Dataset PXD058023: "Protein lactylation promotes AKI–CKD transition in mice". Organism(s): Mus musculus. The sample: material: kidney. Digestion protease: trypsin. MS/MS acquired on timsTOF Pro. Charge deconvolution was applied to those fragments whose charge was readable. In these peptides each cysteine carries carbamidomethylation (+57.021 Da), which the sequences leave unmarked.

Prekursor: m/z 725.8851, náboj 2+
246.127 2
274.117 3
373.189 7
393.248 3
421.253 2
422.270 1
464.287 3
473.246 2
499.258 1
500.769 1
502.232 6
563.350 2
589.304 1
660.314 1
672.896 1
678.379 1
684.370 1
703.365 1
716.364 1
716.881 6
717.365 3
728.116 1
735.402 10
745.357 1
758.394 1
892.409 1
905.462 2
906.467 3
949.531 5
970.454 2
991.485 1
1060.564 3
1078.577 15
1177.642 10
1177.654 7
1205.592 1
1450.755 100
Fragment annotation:
1450.755 parent
1078.577 y9
735.402 y7
1177.642 y10
373.189 b3
502.232 b4
716.881 parent-H2O++
949.531 y8
1060.564 y9-H2O
717.365 parent-NH3++
274.117 b2
464.287 y4
393.248 y3
246.127 a2
970.454 b8-NH3
563.350 y5
716.364 b5
678.379 y6
1205.592 b10
Sequence: CLVEK(+86.04)GDVAFVK
How sure: probable, 90%
Mods: hydroxyisobutyrylation on K5; Elemental formula: C65H107N15O20S; Calculated mass: 1449.7538 Da; Mass error: +1.3 ppm; Intensity explained: 86%; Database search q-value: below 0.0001